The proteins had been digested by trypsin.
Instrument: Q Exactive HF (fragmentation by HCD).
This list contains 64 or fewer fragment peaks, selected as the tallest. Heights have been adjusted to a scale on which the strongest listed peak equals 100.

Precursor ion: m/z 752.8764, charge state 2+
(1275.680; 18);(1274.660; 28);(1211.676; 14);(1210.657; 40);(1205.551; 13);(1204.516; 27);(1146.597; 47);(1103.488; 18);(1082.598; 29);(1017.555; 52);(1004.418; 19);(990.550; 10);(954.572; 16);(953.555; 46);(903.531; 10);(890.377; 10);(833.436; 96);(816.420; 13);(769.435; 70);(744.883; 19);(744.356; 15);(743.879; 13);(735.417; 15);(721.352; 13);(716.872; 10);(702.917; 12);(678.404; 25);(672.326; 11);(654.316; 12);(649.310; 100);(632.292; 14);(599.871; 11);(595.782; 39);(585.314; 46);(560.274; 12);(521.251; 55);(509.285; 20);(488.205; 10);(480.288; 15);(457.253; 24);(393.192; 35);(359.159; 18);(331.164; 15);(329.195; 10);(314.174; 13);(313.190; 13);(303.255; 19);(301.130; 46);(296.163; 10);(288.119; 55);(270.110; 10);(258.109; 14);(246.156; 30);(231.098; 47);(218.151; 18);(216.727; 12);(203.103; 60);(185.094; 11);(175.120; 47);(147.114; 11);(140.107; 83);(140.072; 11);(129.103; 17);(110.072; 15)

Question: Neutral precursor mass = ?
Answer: 1503.738 Da, which is the difference m/z − 1.00728 multiplied by 2.

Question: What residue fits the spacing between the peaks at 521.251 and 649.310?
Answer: The gap amounts to 128.059; the matching residue is glutamine (Q) at residue mass 128.059.

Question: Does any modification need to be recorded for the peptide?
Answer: Yes. On the peptide: propionylation on K6, propionylation on K7 and oxidation on M10.

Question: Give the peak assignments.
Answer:
y1	175.120
a2	203.103
b2	231.098
y2	246.156
internal EGA	258.109
b3-H2O	270.110
b3	288.119
internal EK(prop)-H2O	296.163
internal K(prop)Q	313.190
internal EK(prop)	314.174
y3-CH4SO	329.195
a4	331.164
b4	359.159
y3	393.192
y4-CH4SO	457.253
b5	488.205
y7(2+)	509.285
y4	521.251
y5-CH4SO	585.314
y5-NH3	632.292
y5	649.310
b6-H2O	654.316
b6	672.326
p-H2O(2+)	743.879
p-NH3(2+)	744.356
y6-CH4SO	769.435
y6	833.436
y7-CH4SO	953.555
y7	1017.555
y8-CH4SO	1082.598
y8	1146.597
y10-CH4SO	1210.657
y10	1274.660

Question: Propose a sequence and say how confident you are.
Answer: TEGAEK(prop)K(prop)QQM(ox)AR (high, 90%)

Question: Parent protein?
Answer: 14-3-3 protein zeta/delta (YWHAZ, P63104), residues 69 to 80.